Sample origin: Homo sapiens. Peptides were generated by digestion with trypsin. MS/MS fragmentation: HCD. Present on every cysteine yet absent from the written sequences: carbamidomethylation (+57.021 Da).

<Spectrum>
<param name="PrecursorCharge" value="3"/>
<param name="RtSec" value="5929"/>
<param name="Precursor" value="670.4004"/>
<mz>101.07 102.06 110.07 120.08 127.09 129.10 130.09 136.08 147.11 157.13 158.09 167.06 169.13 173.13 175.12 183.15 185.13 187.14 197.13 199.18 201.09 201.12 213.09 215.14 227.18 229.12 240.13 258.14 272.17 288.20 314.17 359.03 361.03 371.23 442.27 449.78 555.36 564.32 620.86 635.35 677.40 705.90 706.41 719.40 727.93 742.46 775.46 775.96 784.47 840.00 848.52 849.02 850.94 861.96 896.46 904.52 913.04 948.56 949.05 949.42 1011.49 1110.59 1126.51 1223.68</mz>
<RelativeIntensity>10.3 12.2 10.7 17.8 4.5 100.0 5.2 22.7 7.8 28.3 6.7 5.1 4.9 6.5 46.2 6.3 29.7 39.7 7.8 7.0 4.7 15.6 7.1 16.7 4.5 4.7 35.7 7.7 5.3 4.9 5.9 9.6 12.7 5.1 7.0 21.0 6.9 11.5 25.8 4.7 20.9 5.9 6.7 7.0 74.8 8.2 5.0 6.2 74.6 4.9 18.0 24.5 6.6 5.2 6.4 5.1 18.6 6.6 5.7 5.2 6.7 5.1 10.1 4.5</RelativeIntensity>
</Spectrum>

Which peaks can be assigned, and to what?
immonium Q	101.07
immonium E	102.06
a2	157.13
y1-NH3	158.09
y1	175.12
b2	185.13
LT-CO internal	187.14
LT-H2O internal	197.13
IL-CO internal	199.18
AE internal	201.09
LT internal	215.14
IL internal	227.18
EK-H2O internal	240.13
EK internal	258.14
y2	288.20
b3	314.17
EKL internal	371.23
b4	442.27
y8(2+)	449.78
y10(2+)	564.32
y11(2+)	620.86
y12(2+)	677.40
y13(2+)	727.93
y7	742.46
y14-H2O(2+)	775.46
y14-NH3(2+)	775.96
y14(2+)	784.47
y15-NH3(2+)	840.00
y15(2+)	848.52
y15(2+)+i	849.02
y16-NH3(2+)	904.52
y16(2+)	913.04
y17(2+)	948.56
y10-NH3	1110.59
y11-NH3	1223.68

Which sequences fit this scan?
{"LAEKLTILNDRGQGVLIR": "99%"}

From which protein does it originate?
Nck-associated protein 1-like (NCKAP1L, P55160), residues 11 to 28.

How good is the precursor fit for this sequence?
Calculation gives m/z 670.4004, hence an error of 0.0 ppm.

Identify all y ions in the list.
y1, y2, y7, y8, y10, y11, y12, y13, y14, y15, y16 and y17.